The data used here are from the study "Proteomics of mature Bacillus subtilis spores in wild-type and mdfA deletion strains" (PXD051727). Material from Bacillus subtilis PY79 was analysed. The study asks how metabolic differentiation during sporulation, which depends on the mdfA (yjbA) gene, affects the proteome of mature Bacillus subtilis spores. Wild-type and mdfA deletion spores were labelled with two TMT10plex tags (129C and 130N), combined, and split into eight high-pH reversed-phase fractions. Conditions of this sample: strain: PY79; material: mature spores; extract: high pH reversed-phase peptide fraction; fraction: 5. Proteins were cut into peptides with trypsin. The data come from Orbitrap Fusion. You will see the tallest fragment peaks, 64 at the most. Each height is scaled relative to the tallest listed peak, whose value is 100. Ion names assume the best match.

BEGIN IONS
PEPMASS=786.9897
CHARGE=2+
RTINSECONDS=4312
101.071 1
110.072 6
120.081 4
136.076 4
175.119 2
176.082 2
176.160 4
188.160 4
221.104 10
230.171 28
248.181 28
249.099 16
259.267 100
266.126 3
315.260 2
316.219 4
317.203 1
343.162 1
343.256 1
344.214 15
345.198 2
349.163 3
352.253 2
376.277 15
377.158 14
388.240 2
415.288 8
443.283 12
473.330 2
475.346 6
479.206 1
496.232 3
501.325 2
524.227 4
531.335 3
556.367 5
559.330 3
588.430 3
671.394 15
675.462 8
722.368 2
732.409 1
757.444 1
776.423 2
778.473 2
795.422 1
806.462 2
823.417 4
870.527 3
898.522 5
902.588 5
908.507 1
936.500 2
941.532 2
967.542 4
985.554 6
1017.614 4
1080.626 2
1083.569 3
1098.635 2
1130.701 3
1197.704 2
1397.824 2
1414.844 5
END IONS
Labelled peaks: 230.171 -> tag ion, 316.219 -> a1, 343.162 -> int. IDN, 344.214 -> b1, 376.277 -> y1, 415.288 -> a2, 443.283 -> b2, 475.346 -> y2, 556.367 -> b3, 588.430 -> y3, 671.394 -> b4, 675.462 -> y4, 778.473 -> p-NH3++, 870.527 -> a6, 898.522 -> b6, 902.588 -> y6, 967.542 -> b7-H2O, 985.554 -> b7, 1017.614 -> y7, 1080.626 -> b8-H2O, 1098.635 -> b8, 1130.701 -> y8, 1197.704 -> b9
Top hit: [TMT6plex]-NVIDNISLVK[TMT6plex] - very strong
Modified residues: a TMT 6/10/11-plex tag on the N-terminus and a TMT 6/10/11-plex tag on K10
Theoretical neutral mass: 1571.9652 Da
Intensity explained: 38%
Source protein: CdaA regulatory protein CdaR (cdaR, O34659)
Residues: 178-187
Organism: Bacillus subtilis
Order not shown by the fragments: N5-I6